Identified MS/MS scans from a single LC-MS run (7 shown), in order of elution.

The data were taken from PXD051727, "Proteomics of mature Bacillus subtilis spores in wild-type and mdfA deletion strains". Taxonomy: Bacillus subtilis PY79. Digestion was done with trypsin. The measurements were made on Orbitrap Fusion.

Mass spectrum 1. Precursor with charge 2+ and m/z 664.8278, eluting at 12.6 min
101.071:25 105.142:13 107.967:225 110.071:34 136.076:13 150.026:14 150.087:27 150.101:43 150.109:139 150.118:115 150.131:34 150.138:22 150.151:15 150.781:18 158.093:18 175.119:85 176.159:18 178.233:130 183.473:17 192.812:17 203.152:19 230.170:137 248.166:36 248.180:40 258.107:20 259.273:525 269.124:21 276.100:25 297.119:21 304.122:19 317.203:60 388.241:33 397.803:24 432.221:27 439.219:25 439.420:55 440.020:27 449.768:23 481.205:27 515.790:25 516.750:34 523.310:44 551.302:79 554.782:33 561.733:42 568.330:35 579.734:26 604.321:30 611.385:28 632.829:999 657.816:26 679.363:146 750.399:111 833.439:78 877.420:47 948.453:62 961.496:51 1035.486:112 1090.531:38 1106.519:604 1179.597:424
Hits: {"(+229.16)-SAYQAM(+15.99)QER": "highly likely, 90%"}
Elemental formula: C52[13C]4H90N15[15N]O19S
Theoretical neutral mass: 1327.6393 Da
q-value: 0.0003
Source protein: ATP synthase gamma chain (atpG, P37810)
Precursor neutral mass: 1327.641 Da
Annotation:
101.071  Imm-Q
136.076  Imm-Y
158.093  y1-NH3
175.119  y1
230.170  intact tag
317.203  b1
388.241  b2
432.221  y3
523.310  a3
551.302  b3
632.829  p-CH4SO²⁺
679.363  b4
750.399  b5
833.439  b6-CH4SO
877.420  y7-CH4SO
948.453  y8-CH4SO
961.496  b7-CH4SO

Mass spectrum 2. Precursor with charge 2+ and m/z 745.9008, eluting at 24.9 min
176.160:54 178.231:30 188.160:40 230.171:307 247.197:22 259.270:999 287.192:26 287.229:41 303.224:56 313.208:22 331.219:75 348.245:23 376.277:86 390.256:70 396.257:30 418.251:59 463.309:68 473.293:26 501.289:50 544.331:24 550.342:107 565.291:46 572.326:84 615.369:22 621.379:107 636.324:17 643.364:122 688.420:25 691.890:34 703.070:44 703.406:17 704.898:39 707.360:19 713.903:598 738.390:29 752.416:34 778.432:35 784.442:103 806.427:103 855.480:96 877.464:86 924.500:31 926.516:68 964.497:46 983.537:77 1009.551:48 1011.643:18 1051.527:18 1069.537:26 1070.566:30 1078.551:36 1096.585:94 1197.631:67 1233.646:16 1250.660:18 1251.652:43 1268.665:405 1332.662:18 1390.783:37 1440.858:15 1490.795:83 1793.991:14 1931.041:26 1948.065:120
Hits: {"(+229.16)-TSM(+15.99)AAYASSK(+229.16)": "almost certain, 99%"}
Elemental formula: C58[13C]8H109N13[15N]2O21S
Theoretical neutral mass: 1489.7852 Da
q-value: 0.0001
Source protein: 2,3-dihydro-2,3-dihydroxybenzoate dehydrogenase (dhbA, P39071)
Precursor neutral mass: 1489.787 Da
Annotation:
230.171  intact tag
303.224  a1
331.219  b1
376.277  y1
390.256  a2
418.251  b2
463.309  y2
501.289  b3-CH4SO
550.342  y3
565.291  b3
572.326  b4-CH4SO
621.379  y4
636.324  b4
643.364  b5-CH4SO
707.360  b5
713.903  p-CH4SO²⁺
784.442  y5
806.427  b6-CH4SO
855.480  y6
877.464  b7-CH4SO
926.516  y7
964.497  b8-CH4SO
1009.551  y8-CH4SO
1051.527  b9-CH4SO
1096.585  y9-CH4SO
1490.795  p

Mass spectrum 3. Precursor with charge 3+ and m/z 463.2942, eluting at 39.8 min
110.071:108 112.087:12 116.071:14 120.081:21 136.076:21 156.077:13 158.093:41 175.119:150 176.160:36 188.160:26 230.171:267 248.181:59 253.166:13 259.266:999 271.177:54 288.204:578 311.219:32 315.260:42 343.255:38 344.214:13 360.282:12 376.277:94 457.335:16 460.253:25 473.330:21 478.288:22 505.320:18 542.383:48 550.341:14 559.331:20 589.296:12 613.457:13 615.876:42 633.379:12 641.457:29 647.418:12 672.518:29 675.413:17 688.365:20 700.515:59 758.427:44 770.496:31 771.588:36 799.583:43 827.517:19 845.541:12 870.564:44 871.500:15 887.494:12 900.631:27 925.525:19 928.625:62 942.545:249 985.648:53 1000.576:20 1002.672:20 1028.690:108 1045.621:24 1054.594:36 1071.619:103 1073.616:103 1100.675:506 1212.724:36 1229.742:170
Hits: {"(+229.16)-LK(+229.16)VEGDLR": "almost certain, 99%"}
Elemental formula: C56[13C]8H112N14[15N]2O17
Theoretical neutral mass: 1386.8600 Da
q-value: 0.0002
Source protein: Small ribosomal subunit protein uS13 (rpsM, P20282)
Precursor neutral mass: 1386.861 Da
Annotation:
112.087  Imm-R-NH3
158.093  y1-NH3
175.119  y1
230.171  intact tag
271.177  y2-NH3
288.204  y2
315.260  a1
343.255  b1
460.253  y4
589.296  y5
672.518  a2
688.365  y6
700.515  b2
771.588  a3
799.583  b3
900.631  a4
928.625  b4
985.648  b5
1045.621  y7
1100.675  b6

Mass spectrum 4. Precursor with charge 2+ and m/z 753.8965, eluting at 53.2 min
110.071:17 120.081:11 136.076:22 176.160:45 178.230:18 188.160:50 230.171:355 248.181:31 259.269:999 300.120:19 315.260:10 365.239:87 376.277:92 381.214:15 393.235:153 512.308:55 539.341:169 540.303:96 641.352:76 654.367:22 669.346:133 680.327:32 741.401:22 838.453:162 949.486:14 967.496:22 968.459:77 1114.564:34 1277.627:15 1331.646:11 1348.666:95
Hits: {"(+229.16)-YFEPSDYK(+229.16)": "almost certain, 99%"}
Elemental formula: C66[13C]8H105N11[15N]2O20
Theoretical neutral mass: 1505.7808 Da
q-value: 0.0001
Source protein: Uncharacterized protein YozQ (yozQ, Q7WY68)
Precursor neutral mass: 1505.778 Da
Annotation:
120.081  Imm-F
136.076  Imm-Y
230.171  intact tag
300.120  internal PSD
365.239  a1
376.277  y1
393.235  b1
512.308  a2
539.341  y2
540.303  b2
641.352  a3
654.367  y3
669.346  b3
741.401  y4
838.453  y5
949.486  y6-H2O
967.496  y6
968.459  b6
1114.564  y7

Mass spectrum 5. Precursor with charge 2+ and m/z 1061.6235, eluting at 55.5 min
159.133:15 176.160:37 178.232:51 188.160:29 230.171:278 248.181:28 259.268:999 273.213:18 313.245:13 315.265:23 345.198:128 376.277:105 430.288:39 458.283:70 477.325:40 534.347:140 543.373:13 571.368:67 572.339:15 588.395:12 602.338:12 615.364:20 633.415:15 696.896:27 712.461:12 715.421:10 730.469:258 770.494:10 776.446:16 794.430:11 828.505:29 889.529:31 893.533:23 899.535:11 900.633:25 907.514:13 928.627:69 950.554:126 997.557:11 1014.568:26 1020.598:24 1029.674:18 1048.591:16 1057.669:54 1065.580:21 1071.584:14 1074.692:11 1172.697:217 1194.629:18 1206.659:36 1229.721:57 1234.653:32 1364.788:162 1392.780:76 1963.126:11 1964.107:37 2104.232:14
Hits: {"(+229.16)-DILK(+229.16)EDGYPVGTK(+229.16)": "almost certain, 99%"}
Elemental formula: C88[13C]12H163N18[15N]3O28
Theoretical neutral mass: 2121.2290 Da
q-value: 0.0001
Source protein: Stage V sporulation protein AD (spoVAD, P40869)
Precursor neutral mass: 2121.232 Da
Annotation:
230.171  intact tag
345.198  b1
376.277  y1
430.288  a2
458.283  b2
477.325  y2
534.347  y3
543.373  a3
571.368  b3
602.338  internal K(+229.16)ED
615.364  b7²⁺
633.415  y4
696.896  b8²⁺
712.461  y5-H2O
715.421  internal LK(+229.16)ED
730.469  y5
776.446  y10²⁺
889.529  y12²⁺
893.533  y6
900.633  a4
928.627  b4
950.554  y7
1029.674  a5
1057.669  b5
1065.580  y8
1172.697  b6
1194.629  y9
1229.721  b7
1364.788  a8
1392.780  b8

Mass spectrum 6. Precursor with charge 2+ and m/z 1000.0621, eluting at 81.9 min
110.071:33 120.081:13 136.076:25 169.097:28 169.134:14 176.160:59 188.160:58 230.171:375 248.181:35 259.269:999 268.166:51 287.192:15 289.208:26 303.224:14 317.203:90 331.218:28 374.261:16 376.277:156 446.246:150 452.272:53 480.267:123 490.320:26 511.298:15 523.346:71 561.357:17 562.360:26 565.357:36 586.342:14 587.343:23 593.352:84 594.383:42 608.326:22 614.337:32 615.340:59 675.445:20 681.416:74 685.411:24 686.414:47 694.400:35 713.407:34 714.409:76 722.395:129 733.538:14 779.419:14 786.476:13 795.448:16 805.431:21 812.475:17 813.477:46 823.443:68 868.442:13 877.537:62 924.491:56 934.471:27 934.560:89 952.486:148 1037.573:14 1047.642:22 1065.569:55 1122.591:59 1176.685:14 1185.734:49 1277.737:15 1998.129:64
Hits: {"(+229.16)-SYLETELGPVSAFK(+229.16)": "almost certain, 99%"}
Elemental formula: C87[13C]8H149N17[15N]2O27
Theoretical neutral mass: 1998.1079 Da
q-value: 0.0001
Source protein: Putative RNase YutE (yutE, O32126)
Precursor neutral mass: 1998.110 Da
Annotation:
120.081  Imm-F
136.076  Imm-Y
230.171  intact tag
268.166  internal LGP
289.208  a1
317.203  b1
376.277  y1
452.272  a2
480.267  b2
523.346  y2
565.357  a3
593.352  b3
594.383  y3
681.416  y4
694.400  a4
722.395  b4
795.448  a5
805.431  b5-H2O
823.443  b5
877.537  y6
924.491  a6
934.471  b6-H2O
934.560  y7
952.486  b6
1037.573  a7
1047.642  y8
1065.569  b7
1122.591  b8
1176.685  y9
1277.737  y10

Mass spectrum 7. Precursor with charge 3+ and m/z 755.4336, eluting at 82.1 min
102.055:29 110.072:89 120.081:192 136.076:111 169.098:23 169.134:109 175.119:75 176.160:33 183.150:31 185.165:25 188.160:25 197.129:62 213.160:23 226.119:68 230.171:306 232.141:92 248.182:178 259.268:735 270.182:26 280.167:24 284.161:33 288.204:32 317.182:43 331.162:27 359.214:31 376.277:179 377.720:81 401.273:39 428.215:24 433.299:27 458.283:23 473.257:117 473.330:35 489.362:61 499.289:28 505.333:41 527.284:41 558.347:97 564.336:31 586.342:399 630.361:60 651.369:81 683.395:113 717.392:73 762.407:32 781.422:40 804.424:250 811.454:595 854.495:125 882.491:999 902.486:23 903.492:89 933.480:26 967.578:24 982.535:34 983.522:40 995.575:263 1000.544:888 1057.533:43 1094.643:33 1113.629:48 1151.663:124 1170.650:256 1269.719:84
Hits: {"(+229.16)-ENLPAGAIVGLPVSSGVIEGR": "almost certain, 99%"}
Elemental formula: C97[13C]4H171N26[15N]O31
Theoretical neutral mass: 2263.2739 Da
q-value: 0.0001
Source protein: Rifampicin phosphotransferase (rph, O34309)
Precursor neutral mass: 2263.279 Da
Annotation:
102.055  Imm-E
169.098  internal PA
169.134  internal PV-CO
175.119  y1
185.165  internal IV-CO
197.129  internal PV
213.160  internal IV
226.119  internal PAG
230.171  intact tag
232.141  y2
270.182  internal IVG
284.161  internal PVS
331.162  internal VSSG
359.214  b1
428.215  internal PVSSG
473.257  b2
527.284  internal PVSSGV
558.347  a3
586.342  b3
630.361  y6
683.395  b4
717.392  y7
804.424  y8
811.454  b6
854.495  a7
882.491  b7
903.492  y9
967.578  a8
982.535  y10-H2O
983.522  y10-NH3
995.575  b8
1000.544  y10
1094.643  b9
1113.629  y11
1151.663  b10
1170.650  y12
1269.719  y13